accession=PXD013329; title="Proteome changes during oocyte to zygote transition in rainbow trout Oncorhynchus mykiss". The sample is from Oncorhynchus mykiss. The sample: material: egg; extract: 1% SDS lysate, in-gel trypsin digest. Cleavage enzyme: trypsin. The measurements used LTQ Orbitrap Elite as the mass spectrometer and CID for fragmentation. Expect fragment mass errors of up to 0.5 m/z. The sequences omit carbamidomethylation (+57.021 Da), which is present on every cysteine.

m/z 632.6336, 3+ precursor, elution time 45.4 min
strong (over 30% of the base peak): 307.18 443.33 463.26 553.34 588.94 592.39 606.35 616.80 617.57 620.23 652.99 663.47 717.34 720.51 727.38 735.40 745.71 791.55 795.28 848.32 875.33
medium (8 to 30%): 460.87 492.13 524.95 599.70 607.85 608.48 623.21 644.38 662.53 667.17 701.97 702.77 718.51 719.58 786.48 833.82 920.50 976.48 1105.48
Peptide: TQNVYELQEAGAQ[+0.9840]GVCK
Probability: 98%
Mods: deamidation on Q13 | Error: +3.1 ppm | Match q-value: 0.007 | Order taken from the database: T1-Q2, N3-V4, G14-V15
Peak assignments:
307.18	y2
443.33	b4
460.87	y9²⁺
463.26	y4
524.95	y10²⁺
553.34	b9²⁺
588.94	b10²⁺
592.39	y5
606.35	b5
608.48	b11-H2O²⁺
617.57	b11²⁺
652.99	b12²⁺
663.47	y6
717.34	b13²⁺ or b6-H2O
720.51	y7
727.38	y13²⁺
735.40	b6
786.48	b15-H2O²⁺
791.55	y8
795.28	b15²⁺
833.82	y15²⁺
875.33	b16²⁺
920.50	y9
976.48	b8
1105.48	b9